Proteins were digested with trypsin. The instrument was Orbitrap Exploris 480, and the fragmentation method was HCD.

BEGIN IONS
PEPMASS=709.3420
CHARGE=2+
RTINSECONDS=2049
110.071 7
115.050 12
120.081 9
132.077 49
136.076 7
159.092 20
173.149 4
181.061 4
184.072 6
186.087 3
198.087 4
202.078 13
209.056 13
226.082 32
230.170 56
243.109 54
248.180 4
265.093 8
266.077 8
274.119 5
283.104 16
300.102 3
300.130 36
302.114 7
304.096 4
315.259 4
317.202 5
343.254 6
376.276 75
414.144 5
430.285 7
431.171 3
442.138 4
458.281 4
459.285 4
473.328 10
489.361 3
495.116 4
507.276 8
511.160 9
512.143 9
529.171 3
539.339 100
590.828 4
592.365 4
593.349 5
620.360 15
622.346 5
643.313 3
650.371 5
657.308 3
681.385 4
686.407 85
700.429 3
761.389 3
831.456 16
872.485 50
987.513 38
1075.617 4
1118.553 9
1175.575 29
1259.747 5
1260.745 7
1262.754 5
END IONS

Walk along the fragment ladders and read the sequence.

Given a precursor m/z of 709.3420 and a charge of 2+, the neutral mass equals 1416.669 Da.

y ladder (C-terminus first), start = water + proton (19.018):
y1 376.276: +357.258 = K(+229.16)
y2 539.339: +163.063 = Y
y3 686.407: +147.068 = F
y4 872.485: +186.078 = W
y5 987.513: +115.028 = D
y6 1118.553: +131.040 = M
y7 1175.575: +57.022 = G
Between the last y ion and the whole peptide (MH+): 242.10 = a gap (could be N + Q, in either order)

Reading the b ions from the N-terminus, with a proton (1.007) as the start:
b2 243.109: +242.102 = a gap (could be N + Q, in either order)
b3 300.130: +57.021 = G
b4 431.171: +131.041 = M

From these steps alone: <gap 242.102>GMDWFYK[TMT6plex].

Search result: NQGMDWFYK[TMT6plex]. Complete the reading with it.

242.102 = NQ (calculated 242.102)
Peptide mass: 1416.670 Da (calculated).

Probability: 0.99
Fragment annotation:
- imm. F, 120.081
- imm. Y, 136.076
- imm. W, 159.092
- int(QG), 186.087
- b2-NH3, 226.082
- whole tag, 230.170
- b2, 243.109
- int(DW-CO), 274.119
- b3-NH3, 283.104
- b3, 300.130
- int(DW), 302.114
- int(GMD), 304.096
- y1, 376.276
- b4-NH3, 414.144
- b4, 431.171
- b5-NH3, 529.171
- y2, 539.339
- y8-H2O^2, 643.313
- y3, 686.407
- y4, 872.485
- y5, 987.513
- y6, 1118.553
- y7, 1175.575